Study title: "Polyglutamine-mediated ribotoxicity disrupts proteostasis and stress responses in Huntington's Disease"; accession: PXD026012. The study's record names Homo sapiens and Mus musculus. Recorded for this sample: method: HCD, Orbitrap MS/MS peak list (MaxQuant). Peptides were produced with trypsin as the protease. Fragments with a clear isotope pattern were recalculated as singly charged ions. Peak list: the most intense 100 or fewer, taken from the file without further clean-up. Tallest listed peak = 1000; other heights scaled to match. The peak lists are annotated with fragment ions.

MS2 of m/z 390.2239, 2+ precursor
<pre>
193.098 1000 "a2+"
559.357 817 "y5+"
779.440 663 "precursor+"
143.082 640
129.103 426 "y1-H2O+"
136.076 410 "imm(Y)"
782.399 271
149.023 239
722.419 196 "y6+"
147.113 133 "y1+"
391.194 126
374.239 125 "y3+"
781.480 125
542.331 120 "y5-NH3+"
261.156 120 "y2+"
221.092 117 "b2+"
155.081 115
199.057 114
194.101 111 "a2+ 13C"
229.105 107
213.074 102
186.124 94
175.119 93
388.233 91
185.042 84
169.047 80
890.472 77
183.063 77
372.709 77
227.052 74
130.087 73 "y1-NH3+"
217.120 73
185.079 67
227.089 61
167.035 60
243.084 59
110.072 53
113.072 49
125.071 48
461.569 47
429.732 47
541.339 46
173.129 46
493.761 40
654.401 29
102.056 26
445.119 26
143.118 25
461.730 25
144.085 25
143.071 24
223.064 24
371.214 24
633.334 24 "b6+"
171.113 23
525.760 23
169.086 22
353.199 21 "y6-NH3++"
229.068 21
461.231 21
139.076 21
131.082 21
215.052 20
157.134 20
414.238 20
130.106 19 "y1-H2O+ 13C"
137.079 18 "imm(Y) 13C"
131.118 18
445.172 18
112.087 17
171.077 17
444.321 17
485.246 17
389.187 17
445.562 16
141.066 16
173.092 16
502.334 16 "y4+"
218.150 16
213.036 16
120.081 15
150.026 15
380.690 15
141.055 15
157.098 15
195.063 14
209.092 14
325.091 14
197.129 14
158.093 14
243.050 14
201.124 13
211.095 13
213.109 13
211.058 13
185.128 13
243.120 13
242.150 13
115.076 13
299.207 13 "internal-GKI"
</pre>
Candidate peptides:
1. GYGKINK (very high)
Formula: C35H58N10O10 | Monoisotopic mass: 778.4337 Da | Explained intensity: 51% | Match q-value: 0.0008 | Order not shown by the fragments: none